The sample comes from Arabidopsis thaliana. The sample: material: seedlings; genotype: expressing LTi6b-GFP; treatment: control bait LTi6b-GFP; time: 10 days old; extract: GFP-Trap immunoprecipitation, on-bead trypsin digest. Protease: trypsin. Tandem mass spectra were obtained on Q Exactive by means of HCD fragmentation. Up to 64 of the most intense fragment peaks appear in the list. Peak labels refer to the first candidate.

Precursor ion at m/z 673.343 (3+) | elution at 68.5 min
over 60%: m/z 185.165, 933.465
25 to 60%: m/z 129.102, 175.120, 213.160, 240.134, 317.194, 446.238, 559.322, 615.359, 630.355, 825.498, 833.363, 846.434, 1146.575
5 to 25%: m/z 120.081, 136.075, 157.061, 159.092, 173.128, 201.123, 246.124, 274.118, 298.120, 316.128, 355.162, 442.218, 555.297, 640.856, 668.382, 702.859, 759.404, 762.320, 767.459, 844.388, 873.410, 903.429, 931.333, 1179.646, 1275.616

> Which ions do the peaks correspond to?
175.12  y1
317.19  y3
446.24  y4
559.32  y5
630.36  y6
759.40  y7
846.43  y8
933.47  y9
1146.58  y11
1275.62  y12
903.43  y16^2
213.16  b2
185.17  a2
246.12  internal-SW-CO
274.12  internal-SW
298.12  internal-WE-H2O
316.13  internal-WE
159.09  W immonium

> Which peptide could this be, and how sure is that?
LVSWEKENVSSEALEAAR
Probability correct: 99%

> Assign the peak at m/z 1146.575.
m/z 1146.575 is due to y11, that is, the last 11 residues (NVSSEALEAAR), charge 1+.

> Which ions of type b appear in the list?
b2.

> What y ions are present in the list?
y1, y3, y4, y5, y6, y7, y8, y9, y11, y12 and y16.